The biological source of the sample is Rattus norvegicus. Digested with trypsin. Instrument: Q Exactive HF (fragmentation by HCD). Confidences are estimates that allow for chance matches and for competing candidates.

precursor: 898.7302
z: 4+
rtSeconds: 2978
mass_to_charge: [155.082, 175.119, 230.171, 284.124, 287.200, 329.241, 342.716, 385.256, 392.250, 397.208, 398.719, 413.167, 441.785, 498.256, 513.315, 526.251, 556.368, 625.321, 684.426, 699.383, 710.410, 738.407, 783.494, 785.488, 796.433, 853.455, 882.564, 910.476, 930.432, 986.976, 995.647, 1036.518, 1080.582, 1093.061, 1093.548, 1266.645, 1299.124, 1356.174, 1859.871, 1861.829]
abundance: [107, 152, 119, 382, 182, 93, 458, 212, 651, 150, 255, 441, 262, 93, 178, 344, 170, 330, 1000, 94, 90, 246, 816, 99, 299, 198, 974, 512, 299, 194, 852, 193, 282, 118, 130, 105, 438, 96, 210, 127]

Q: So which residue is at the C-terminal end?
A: The residue is arginine (R).

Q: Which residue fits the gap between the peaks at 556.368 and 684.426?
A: The match is glutamine (Q): gap 128.058, residue mass 128.059.

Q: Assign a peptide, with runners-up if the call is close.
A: (+229.16)-VLNQVVLPGEELVLPDHEDADGLGGPGEQPLR, 99%

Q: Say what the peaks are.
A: {"b4": 684.426, "b6": 882.564, "b7": 995.647, "b5": 783.494, "y9": 910.476, "int(PGEE)": 413.167, "y25^2": 1299.124, "int(PGE)": 284.124, "int(PGEEL)": 526.251, "int(PGEELV)": 625.321, "y7": 796.433, "y18^2": 930.432, "y11": 1080.582, "y7^2": 398.719, "y3": 385.256, "y18": 1859.871, "y8": 853.455, "y19^2": 986.976, "y20^2": 1036.518, "y4": 513.315, "b3": 556.368, "y1": 175.119, "int(LPGE)": 397.208, "tag ion": 230.171, "int(PG)": 155.082, "y13": 1266.645, "y6": 699.383, "b1": 329.241}

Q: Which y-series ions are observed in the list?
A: y1, y3, y4, y6, y7, y8, y9, y11, y13, y18, y19, y20 and y25.

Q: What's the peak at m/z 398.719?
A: You are looking at y7^2 at m/z 398.719, which corresponds to the last 7 residues (PGEQPLR), charge 2+.